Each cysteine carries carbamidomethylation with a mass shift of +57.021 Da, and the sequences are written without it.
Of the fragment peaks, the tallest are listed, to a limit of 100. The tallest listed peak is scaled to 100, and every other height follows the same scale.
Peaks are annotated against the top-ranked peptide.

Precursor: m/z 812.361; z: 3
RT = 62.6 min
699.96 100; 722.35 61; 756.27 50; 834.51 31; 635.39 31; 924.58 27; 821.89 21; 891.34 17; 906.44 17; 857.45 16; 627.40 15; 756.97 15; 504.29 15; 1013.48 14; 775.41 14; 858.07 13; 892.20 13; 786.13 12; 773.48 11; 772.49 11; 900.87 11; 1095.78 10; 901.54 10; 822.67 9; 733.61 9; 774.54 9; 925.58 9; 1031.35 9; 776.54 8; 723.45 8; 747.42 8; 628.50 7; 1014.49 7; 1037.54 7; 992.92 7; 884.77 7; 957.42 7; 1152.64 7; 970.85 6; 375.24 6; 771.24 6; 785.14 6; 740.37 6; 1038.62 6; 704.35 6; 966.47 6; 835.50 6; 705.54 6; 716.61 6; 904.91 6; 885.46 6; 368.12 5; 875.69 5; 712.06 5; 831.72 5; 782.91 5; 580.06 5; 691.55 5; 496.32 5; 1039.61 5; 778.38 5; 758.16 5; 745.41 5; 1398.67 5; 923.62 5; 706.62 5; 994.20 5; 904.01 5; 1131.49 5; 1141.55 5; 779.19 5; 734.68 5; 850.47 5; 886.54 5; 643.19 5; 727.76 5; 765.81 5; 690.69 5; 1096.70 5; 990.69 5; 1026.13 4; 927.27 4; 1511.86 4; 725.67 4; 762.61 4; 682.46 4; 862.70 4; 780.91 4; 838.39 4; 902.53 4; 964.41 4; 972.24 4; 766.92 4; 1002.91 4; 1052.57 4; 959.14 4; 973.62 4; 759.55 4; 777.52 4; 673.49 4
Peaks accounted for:
mz,ion
375.24,y3 +EAR
504.29,y4 +E
635.39,y5 +M
722.35,y6 +S
924.58,y8 +MA
1037.54,y9 +L
712.06,y12++ +KQE
496.32,b4
627.40,b5 +M
1013.48,b8 +EQE
1141.55,b9 +K
1398.67,b11 +QE
699.96,b11++
1511.86,b12 +L
821.89,b13++ +M
857.45,b14++ +A
900.87,b15++ +S
966.47,b16++ +M
1031.35,b17++ +E
1095.78,b18++ +E
704.35,y6-H2O
906.44,y8-H2O
756.27,b6 or b12++
775.41,y7-H2O or y19+++
628.50,b5 isotope
723.45,y6 isotope
925.58,y8 isotope
1014.49,b8 isotope
1038.62,y9 isotope
Peptide matches:
  (pyro)-QQQQMEQEKQELMASMEEAR	very high, 99%
Elemental formula: C97H159N29O38S3
Monoisotopic mass: 2434.0563 Da
Intensity explained: 52%
Cleavages seen: 12 of 19
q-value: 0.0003
Protein: Plectin (Plec, Q9QXS1)
Protein positions: 2682-2701
Protein's organism: Mus musculus

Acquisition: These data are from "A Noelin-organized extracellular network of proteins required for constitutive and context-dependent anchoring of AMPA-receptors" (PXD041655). Species listed for the study: Mus musculus and Rattus norvegicus. The sample: method: Orbitrap Elite, nanoLC-MS/MS, CID top-10, positive; genotype: Noelin-1 knockout; treatment: affinity purification with anti-Noelin-1 serum. Proteolysis: trypsin. Spectra were acquired by CID fragmentation. Expect fragment mass errors of up to 0.5 m/z.